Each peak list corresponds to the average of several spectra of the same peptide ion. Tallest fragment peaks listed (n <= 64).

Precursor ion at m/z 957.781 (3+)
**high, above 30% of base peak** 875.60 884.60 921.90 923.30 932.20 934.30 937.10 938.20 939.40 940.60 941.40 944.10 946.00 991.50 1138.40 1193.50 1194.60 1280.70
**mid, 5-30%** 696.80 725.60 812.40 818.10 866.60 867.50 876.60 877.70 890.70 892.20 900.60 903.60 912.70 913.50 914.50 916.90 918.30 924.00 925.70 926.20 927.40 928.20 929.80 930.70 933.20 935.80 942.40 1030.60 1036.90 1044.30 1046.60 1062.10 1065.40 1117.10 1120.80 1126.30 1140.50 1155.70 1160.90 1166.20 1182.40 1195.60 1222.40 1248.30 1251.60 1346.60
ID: AEEHEESQGPVGTETDAINQQLDVFK
Reliability: 0.99
Modifications: none; Elemental formula: C121H187N33O48; Monoisotopic mass: 2870.3206 Da; Matched intensity: 22%; Bonds covered: 9 of 25; Order not fixed by the main ion series: E2-E5, E6-S7, Q8-G9, P10-V11, G12-A17, N19-Q20, L22-K26
Ion assignments:
| m/z | ion |
|---|---|
| 812.40 | b7 |
| 884.60 | b17 2+ |
| 934.30 | y25 3+ |
| 938.20 | y17 2+ |
| 991.50 | y8 |
| 1030.60 | y19 2+ |
| 1062.10 | b20 2+ |
| 1126.30 | b21 2+ |
| 1138.40 | y21 2+ |
| 1193.50 | b11 |
| 1194.60 | b11 M+1 |

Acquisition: Species sampled: Rattus norvegicus. MS2 fragmentation method: CID. Fragments were measured at unit resolution, so match them within 0.5 m/z.